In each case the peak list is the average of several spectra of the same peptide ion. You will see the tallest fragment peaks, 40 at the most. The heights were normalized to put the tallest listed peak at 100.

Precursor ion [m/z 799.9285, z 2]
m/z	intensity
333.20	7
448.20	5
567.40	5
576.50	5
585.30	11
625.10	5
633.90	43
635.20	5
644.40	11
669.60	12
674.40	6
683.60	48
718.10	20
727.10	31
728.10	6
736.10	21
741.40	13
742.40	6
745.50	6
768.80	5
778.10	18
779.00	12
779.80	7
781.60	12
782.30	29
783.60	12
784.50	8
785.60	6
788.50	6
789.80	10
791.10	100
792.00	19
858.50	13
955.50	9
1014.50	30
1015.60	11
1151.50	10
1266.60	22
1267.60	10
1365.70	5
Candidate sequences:
1) GRETTVTLGVHDVSK	0.99
Modifications: none
Elemental formula: C67H115N21O24
Theoretical neutral mass: 1597.8424 Da
Matched intensity: 64%
Protein match: Mast cell protease 1 (Mcpt1, P09650)
Position in protein: 68-82
Matched peaks: 333.20 is y3, 448.20 is y4, 585.30 is y5, 741.40 is y7, 955.50 is y9, 644.40 is b6, 745.50 is b7, 858.50 is b8, 1014.50 is b10, 1151.50 is b11, 576.50 is b11^2+, 1266.60 is b12, 633.90 is b12^2+, 1365.70 is b13, 683.60 is b13^2+, 727.10 is b14^2+, 791.10 is parent-18^2+, 742.40 is y7 isotope, 1015.60 is b10 isotope, 1267.60 is b12 isotope

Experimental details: Species: Rattus norvegicus. Method used for fragmentation: CID. Low-resolution MS/MS; allow 0.5 m/z on fragment masses.